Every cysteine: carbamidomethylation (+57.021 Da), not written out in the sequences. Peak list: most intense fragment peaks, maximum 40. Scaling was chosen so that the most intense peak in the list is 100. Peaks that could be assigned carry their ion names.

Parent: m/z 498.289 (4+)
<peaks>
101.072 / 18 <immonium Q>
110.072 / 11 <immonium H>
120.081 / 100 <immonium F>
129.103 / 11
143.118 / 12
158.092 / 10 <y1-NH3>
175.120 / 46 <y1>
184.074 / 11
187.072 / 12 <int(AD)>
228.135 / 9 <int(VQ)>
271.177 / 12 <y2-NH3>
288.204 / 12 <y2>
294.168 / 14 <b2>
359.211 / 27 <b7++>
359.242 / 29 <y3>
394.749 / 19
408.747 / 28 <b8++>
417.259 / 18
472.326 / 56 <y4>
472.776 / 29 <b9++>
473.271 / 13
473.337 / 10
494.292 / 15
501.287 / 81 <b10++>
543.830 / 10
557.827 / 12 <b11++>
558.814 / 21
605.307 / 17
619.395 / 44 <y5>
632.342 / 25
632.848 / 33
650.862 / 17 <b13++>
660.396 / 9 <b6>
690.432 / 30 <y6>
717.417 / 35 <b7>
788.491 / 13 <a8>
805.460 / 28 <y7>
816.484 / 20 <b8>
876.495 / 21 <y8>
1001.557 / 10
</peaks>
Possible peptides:
1) HRPIGVGVQGLADAFLALR: firm
Modified residues: none; Molecular formula: C90H148N28O23; Calculated monoisotopic mass: 1989.1272 Da; Bonds covered: 14 of 18; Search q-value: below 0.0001; Protein's organism: Neurospora crassa; Measured neutral mass: 1989.127 Da

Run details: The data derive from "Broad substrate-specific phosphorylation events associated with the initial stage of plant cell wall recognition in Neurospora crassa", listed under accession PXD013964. Sample species: Neurospora crassa. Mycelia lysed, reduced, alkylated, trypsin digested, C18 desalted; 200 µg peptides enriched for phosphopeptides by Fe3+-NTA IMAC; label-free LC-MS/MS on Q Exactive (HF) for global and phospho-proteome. Conditions of this sample: strain: FGSC 2489; genotype: wild type; medium: Vogel's salts, pre-grown on 2% sucrose; treatment: D-xylose; dose: 2 mM; time: 2 minute. Protease: trypsin.